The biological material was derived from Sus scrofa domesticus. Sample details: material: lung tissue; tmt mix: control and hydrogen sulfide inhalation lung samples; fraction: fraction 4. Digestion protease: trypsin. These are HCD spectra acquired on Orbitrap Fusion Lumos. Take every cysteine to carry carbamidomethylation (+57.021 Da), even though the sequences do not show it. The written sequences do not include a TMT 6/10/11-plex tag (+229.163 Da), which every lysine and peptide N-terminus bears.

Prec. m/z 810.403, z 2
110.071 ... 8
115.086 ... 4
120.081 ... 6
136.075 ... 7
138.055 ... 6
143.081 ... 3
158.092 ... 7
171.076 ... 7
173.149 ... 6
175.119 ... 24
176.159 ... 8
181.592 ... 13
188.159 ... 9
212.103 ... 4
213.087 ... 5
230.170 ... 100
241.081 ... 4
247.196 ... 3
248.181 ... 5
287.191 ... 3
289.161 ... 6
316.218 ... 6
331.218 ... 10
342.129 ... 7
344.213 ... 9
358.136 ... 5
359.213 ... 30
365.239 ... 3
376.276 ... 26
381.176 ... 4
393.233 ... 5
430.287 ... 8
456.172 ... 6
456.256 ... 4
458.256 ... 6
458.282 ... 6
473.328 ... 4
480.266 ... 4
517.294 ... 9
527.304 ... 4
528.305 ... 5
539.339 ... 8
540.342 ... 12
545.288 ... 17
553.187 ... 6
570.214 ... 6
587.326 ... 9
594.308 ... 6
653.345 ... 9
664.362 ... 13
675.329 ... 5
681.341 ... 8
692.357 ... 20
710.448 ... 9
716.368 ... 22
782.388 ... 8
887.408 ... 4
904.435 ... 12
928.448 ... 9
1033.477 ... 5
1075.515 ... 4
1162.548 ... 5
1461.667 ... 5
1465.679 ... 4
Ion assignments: 175.12 is y1 +R, 587.33 is y5, 716.37 is y6 +E, 928.45 is y8 +PD, 1075.52 is y9 +F, 1162.55 is y10 +S, 344.21 is b1 +N, 458.26 is b2 +N, 545.29 is b3 +S, 692.36 is b4 +F, 904.44 is b6 +PD, 1033.48 is b7 +E, 158.09 is y1-NH3, 456.26 is y4-NH3, 675.33 is b4-NH3, 887.41 is b6-NH3, 316.22 is a1, 517.29 is a3, 664.36 is a4, 342.13 is int. PDE, 358.14 is int. ENN, 456.17 is int. PDEN, 570.21 is int. PDENN, 120.08 is immonium F, 230.17 is intact tag
Peptide matches:
* NNSFPDENNIAR 99%
Molecular formula: C65[13C]4H107N20[15N]O24; Theoretical neutral mass: 1618.7902 Da; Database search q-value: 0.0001; Order taken from the database: P5-D6, N8-A11